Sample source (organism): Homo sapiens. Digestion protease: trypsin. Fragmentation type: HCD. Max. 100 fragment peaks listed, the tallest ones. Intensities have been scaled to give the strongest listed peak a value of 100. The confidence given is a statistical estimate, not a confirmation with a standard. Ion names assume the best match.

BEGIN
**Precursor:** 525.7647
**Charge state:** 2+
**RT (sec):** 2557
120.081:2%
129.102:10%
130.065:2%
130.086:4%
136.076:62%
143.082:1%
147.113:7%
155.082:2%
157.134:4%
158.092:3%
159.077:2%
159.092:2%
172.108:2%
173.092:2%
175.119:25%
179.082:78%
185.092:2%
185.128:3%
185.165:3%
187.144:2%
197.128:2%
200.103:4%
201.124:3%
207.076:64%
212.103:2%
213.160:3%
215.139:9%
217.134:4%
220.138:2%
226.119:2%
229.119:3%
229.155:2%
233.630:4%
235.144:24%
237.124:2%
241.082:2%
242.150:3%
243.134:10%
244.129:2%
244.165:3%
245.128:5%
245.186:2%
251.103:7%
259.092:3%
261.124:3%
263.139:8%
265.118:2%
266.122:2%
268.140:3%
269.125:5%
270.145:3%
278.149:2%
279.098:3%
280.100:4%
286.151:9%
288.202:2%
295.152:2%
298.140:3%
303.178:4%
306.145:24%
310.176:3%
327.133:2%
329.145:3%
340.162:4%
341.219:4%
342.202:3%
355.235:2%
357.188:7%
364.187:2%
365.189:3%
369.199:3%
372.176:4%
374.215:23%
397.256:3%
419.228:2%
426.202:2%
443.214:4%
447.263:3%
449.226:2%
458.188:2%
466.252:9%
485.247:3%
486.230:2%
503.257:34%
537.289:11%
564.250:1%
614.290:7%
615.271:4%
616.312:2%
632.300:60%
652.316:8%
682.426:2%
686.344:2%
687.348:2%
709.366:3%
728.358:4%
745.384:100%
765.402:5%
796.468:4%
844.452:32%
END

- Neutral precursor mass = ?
  Multiplying (m/z − 1.00728) by 2 gives a neutral mass of 1049.515 Da.

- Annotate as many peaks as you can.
  imm(Y) = 136.08; y_1-NH3 = 158.09; internal-AQ-CO = 172.11; y_1 = 175.12; a_1 = 179.08; internal-VL-CO = 185.17; internal-AQ = 200.10; b_1 = 207.08; internal-VL = 213.16; internal-LE-CO = 215.14; internal-EE-H2O = 241.08; internal-LE = 243.13; internal-EE = 259.09; a_2 = 278.15; y_2-NH3 = 286.15; y_2 = 303.18; b_2 = 306.15; internal-EAQ = 329.15; internal-VLE = 342.20; y_3-NH3 = 357.19; y_6-H2O²⁺ = 364.19; internal-LEE = 372.18; y_3 = 374.22; b_3 = 419.23; internal-LEEA = 443.21; internal-EEAQ = 458.19; y_4-H2O = 485.25; y_4-NH3 = 486.23; y_4 = 503.26; y_5-H2O = 614.29; y_5-NH3 = 615.27; y_5 = 632.30; y_6-NH3 = 728.36; y_6 = 745.38; y_7 = 844.45

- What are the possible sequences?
  (carb)-YVLEEAQR
How sure: 0.99

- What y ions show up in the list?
  y1, y2, y3, y4, y5, y6 and y7.

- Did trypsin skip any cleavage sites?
  The peptide contains none.

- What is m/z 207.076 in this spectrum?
  The ion at m/z 207.076 is b_1, corresponding to the first residue (Y), charge 1+.

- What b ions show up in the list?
  b1, b2 and b3.